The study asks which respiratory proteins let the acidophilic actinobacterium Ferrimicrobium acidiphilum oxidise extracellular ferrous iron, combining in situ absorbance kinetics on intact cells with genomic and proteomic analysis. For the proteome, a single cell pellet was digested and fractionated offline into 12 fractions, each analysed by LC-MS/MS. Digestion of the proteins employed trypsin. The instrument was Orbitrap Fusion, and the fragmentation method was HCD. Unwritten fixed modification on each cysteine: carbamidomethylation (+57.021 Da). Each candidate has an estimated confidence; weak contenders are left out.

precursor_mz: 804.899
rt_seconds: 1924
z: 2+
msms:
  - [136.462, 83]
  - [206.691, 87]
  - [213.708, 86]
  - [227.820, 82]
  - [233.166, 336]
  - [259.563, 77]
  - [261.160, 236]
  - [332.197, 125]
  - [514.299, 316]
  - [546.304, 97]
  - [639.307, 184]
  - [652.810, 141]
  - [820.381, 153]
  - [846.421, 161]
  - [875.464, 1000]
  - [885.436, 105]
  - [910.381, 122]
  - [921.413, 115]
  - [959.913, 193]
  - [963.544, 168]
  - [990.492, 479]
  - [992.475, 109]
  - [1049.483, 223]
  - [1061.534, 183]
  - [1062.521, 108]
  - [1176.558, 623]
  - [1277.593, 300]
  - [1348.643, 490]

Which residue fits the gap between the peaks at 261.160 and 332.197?
The step is 71.037; alanine (A) has residue mass 71.037 and matches it.

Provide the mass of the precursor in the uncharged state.
Take the m/z, subtract 1.00728, multiply what remains by 2, and you get 1607.783 Da.

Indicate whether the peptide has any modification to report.
Yes, deamidation on N5.

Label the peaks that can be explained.
y4 (514.299); y7 +PTY (875.464); y8 +D (990.492); y9 +A (1061.534); y10 +N[Deamidated] (1176.558); y11 +T (1277.593); y11++ (639.307); y12 +A (1348.643); b2 +FI (261.160); b3 +A (332.197); a2 (233.166)

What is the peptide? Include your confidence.
* FIATN[Deamidated]ADPTYPLER (0.98)

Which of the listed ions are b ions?
b2 and b3.